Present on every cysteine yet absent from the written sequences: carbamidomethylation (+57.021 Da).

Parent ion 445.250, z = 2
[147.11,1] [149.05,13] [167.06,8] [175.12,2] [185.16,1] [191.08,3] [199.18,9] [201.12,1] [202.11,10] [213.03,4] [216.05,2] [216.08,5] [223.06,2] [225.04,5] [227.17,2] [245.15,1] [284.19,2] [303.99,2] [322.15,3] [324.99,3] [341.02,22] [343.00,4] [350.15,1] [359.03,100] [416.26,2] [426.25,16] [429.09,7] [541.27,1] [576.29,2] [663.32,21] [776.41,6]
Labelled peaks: {"175.12": "y1", "416.26": "y3", "576.29": "y4", "663.32": "y5", "776.41": "y6", "227.17": "b2", "199.18": "a2"}
Peptide matches:
1. ILSCLQR (0.99)
Mods: only the fixed ones; Formula: C37H68N12O11S; Matched intensity: 17%; Bond coverage: 5 of 6; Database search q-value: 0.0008; From protein: NADH dehydrogenase [ubiquinone] 1 alpha subcomplex subunit 5 (ndufa5, Q5BJA2); Residues: 31-37; Protein's organism: Danio rerio

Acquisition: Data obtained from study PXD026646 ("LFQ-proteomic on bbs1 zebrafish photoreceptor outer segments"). Organism(s): Danio rerio. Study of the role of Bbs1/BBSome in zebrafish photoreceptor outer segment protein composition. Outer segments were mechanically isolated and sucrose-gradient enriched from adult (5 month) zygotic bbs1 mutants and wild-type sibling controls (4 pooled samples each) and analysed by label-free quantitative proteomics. Conditions of this sample: material: photoreceptor outer segments (retina); genotype: bbs1 knockout; time: adult, 5 months; extract: sucrose gradient enriched outer segments. Cleavage enzyme: trypsin. Peptides were fragmented with HCD and the spectra were recorded on Q Exactive HF.